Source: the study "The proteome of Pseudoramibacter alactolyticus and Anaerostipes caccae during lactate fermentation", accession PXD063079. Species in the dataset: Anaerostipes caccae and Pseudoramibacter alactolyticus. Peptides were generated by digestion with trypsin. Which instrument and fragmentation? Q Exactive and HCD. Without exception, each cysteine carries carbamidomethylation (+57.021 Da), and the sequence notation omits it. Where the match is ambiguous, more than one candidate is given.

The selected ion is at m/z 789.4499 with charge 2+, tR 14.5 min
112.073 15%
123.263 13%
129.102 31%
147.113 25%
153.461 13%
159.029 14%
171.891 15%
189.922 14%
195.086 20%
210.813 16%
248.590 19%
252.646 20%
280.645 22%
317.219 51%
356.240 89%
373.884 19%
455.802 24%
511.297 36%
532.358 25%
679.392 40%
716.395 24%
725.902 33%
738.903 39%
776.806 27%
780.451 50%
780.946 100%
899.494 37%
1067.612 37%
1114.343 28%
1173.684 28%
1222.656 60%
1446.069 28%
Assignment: AKRPPEPYKGHGIK
Assignment confidence: fairly confident, 90%
Modified residues: none
Formula: C72H116N22O18
Calculated monoisotopic mass: 1576.8838 Da
Backbone bonds with an ion: 5 of 13
Measured neutral mass: 1576.885 Da
Stretches of unproven order: A1-R3, P4-E6, P7-K9, G10-H11, G12-I13
Peak labels:
ion	m/z
y1	147.113
y3	317.219
y5	511.297
y11	1222.656
b3	356.240
b6	679.392
b9	1067.612
b13^2+	716.395
y1-H2O	129.102
precursor-H2O^2+	780.451
precursor-NH3^2+	780.946
internal GH	195.086